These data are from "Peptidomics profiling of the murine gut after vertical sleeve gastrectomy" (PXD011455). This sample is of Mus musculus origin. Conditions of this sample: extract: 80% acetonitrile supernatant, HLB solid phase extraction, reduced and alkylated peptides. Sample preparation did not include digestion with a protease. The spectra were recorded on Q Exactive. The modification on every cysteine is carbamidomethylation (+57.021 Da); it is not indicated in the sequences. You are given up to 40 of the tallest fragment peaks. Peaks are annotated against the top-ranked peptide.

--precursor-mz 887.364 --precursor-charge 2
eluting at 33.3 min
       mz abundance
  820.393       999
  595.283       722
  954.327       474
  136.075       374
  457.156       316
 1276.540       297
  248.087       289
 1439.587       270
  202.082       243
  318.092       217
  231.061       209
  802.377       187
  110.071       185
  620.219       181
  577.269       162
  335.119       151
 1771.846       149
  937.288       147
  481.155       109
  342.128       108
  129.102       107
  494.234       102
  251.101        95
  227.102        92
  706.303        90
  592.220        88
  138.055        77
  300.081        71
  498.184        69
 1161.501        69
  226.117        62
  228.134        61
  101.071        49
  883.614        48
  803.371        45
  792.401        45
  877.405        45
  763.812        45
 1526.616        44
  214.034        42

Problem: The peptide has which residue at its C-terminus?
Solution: That is aspartate (D).

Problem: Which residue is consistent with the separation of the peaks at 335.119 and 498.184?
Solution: The observed gap, 163.065, agrees with the residue mass of tyrosine (Y), 163.063.

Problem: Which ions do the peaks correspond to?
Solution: b7 at 820.39, b5 at 595.28, y8 at 954.33, Imm-Y at 136.08, internal-PEDD at 457.16, b11 at 1276.54, y2 at 248.09, b12 at 1439.59, internal-SN at 202.08, y3-NH3 at 318.09, y2-NH3 at 231.06, b7-H2O at 802.38, Imm-H at 110.07, internal-PEDDY at 620.22, b5-H2O at 577.27, y3 at 335.12, y4-NH3 at 481.16, internal-PED at 342.13, b4 at 494.23, internal-YS at 251.10, internal-PE at 227.10, y4 at 498.18, b10 at 1161.50, internal-PQ at 226.12, b2 at 228.13, Imm-Q at 101.07, b7-NH3 at 803.37, a7 at 792.40, b13++ at 763.81, b13 at 1526.62

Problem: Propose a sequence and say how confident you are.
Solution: LNEHTPQPEDDYSND
Probability: 99%

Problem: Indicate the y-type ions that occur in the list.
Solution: y2, y3, y4 and y8.

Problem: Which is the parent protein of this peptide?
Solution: Kallikrein 1-related peptidase-like b4 (Klk1b4, P00757), residues 101 to 115; the same sequence is also encoded elsewhere (other genes: 3).